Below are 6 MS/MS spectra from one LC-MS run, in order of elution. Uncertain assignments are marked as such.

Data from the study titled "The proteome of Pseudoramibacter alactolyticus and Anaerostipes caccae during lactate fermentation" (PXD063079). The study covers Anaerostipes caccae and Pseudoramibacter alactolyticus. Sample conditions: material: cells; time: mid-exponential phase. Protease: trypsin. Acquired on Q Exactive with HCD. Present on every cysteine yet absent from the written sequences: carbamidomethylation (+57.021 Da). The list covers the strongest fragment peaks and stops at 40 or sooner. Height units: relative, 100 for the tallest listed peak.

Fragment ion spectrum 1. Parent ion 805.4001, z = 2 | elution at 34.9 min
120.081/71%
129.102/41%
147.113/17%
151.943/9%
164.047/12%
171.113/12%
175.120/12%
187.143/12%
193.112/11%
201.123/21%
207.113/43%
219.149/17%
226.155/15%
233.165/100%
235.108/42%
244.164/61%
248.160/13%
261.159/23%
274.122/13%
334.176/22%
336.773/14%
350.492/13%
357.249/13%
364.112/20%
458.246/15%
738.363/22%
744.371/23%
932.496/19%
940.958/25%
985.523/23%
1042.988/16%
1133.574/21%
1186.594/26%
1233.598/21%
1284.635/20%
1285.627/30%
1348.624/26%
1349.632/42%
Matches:
- FIDTM[Oxidation]IQEEELPK at M+1 (prob. 99%)
Mods: oxidation on M5 | Monoisotopic mass: 1607.7753 Da | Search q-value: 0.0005 | Precursor neutral mass: 1608.786 Da (M+1 peak)
Peak annotations:
y1+ +K	147.113
y2+ +P	244.164
y3+ +L	357.249
y6+ +EEE	744.371
y8+ +IQ	985.523
y10+ +TM[Oxidation]	1233.598
y11+ +D	1348.624
b2+ +FI	261.159
y1-H2O+	129.102
y2-H2O+	226.155
y11-CH4SO+	1284.635
a2+	233.165
imm. F	120.081
y11-CH4SO+ isotope	1285.627
y11+ isotope	1349.632

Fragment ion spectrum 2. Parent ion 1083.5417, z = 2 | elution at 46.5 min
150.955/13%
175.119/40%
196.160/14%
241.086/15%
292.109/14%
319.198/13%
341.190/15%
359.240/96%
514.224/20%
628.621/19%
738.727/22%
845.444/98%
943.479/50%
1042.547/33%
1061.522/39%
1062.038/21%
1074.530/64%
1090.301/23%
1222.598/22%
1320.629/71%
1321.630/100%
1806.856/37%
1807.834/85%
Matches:
- AIRECIAEVYDQATADAIR at M+1 (prob. 90%)
Mods: only the fixed ones | Monoisotopic mass: 2164.0583 Da | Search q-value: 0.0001 | Precursor neutral mass: 2165.069 Da (M+1 peak)
Peak annotations:
y1+ +R	175.119
y3+ +AI	359.240
y8+	845.444
y11+ +VYD	1222.598
b8+	943.479
b9+ +V	1042.547
b11+ +YD	1320.629
b16+	1806.856
y16-NH3+	1807.834
parent-NH3++	1074.530
b11+ isotope	1321.630

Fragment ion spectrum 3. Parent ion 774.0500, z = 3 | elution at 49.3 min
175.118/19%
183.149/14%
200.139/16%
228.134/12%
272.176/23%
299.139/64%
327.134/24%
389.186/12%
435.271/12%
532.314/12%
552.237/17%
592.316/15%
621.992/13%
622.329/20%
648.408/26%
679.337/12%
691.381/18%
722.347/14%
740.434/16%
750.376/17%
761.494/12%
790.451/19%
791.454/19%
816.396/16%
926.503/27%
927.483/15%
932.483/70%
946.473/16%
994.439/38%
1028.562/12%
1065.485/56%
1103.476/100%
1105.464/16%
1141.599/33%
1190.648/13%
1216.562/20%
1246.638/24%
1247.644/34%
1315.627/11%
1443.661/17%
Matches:
- VIREELGETN[Deamidated]IADEADEFLR (prob. 60%)
- VIREELGETNIADEADEFLR at M+1 (prob. 30%)
Precursor neutral mass: 2319.128 Da
Peak annotations (top candidate):
y1+ +R	175.118
y3+ +FL	435.271
y5+ +DE	679.337
y6+ +A	750.376
y8+ +DE	994.439
y9+ +A	1065.485
b6+	740.434
b8+ +GE	926.503

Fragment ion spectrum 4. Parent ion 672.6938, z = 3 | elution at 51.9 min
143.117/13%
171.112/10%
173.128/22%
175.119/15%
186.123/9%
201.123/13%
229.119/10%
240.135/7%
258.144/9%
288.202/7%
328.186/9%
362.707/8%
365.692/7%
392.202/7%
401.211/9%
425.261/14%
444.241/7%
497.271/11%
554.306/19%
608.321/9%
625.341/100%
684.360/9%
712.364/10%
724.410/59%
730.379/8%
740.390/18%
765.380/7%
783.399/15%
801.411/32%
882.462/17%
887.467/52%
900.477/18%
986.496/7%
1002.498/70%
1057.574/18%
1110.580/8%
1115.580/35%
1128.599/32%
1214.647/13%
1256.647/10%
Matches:
- ESGKINTAVLDYVAEHIR at M+1 (prob. 99%)
Mods: none | Monoisotopic mass: 2014.0484 Da | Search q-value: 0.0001 | Precursor neutral mass: 2015.060 Da (M+1 peak)
Peak annotations:
y1+ +R	175.119
y2+ +I	288.202
y3+ +H	425.261
y4+ +E	554.306
y5+ +A	625.341
y6+ +V	724.410
y6++	362.707
y7+ +Y	887.467
y7++	444.241
y8+ +D	1002.498
y9+ +L	1115.580
y10+ +V	1214.647
b5++	258.144
b7+ +NT	730.379
b7++	365.692
b8+ +A	801.411
b8++	401.211
b9+ +V	900.477
b11+ +LD	1128.599
y5-NH3+	608.321
b5-H2O+	497.271
b7-H2O+	712.364
b8-H2O+	783.399
b8-H2O++	392.202
b9-H2O+	882.462
b11-H2O+	1110.580
internal-AV-CO	143.117
internal-AV	171.112
internal-GK	186.123
internal-LD-CO	201.123
internal-LD	229.119
internal-VLD	328.186

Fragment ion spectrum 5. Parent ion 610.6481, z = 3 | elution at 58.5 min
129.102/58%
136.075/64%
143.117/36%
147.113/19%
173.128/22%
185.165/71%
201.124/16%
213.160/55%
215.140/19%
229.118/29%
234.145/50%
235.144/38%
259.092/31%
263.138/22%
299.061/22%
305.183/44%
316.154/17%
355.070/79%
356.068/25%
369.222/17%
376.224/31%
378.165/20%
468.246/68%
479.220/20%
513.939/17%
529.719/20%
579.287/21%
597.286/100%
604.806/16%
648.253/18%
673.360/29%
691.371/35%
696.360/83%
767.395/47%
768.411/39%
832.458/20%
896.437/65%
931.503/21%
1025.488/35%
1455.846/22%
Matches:
- IVYVDTLEEAVEYASK at M+1 (prob. 99%)
Mods: none | Monoisotopic mass: 1827.9142 Da | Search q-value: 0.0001 | Precursor neutral mass: 1828.922 Da (M+1 peak)
Peak annotations:
y1+ +K	147.113
y2+ +S	234.145
y3+ +A	305.183
y4+ +Y	468.246
y5+ +E	597.286
y6+ +V	696.360
y7+ +A	767.395
y8+ +E	896.437
y9+ +E	1025.488
b2+ +IV	213.160
b3+ +Y	376.224
b6+ +VDT	691.371
y1-H2O+	129.102
y5-H2O+	579.287
b6-H2O+	673.360
a2+	185.165
internal-VE-CO	201.124
internal-TL	215.140
internal-VE	229.118
internal-VY-CO	235.144
internal-EE	259.092
internal-VY	263.138
internal-VDT	316.154
internal-YVD	378.165
imm. Y	136.075

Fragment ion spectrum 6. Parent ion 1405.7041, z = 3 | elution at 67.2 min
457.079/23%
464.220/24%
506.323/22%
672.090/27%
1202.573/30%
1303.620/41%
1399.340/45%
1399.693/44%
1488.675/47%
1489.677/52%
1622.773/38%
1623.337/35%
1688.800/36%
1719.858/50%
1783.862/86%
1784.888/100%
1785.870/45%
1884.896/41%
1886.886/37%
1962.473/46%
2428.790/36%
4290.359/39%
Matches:
- QVPDDSVEVHLTAEGKPDLANITPVVNAFDTYALEM[Oxidation]AAR at M+2 (prob. 55%)
Precursor neutral mass: 4214.090 Da (M+2 peak)
Peak annotations:
y4+	464.220
y11+	1303.620
y13+ +NA	1488.675
y16+ +PVV	1783.862
y17+ +T	1884.896
y16-CH4SO+	1719.858
b11-NH3+	1202.573
b16-NH3+	1688.800
b17-H2O+	1784.888
b17-NH3+	1785.870
parent-NH3+++	1399.340
y13+ isotope	1489.677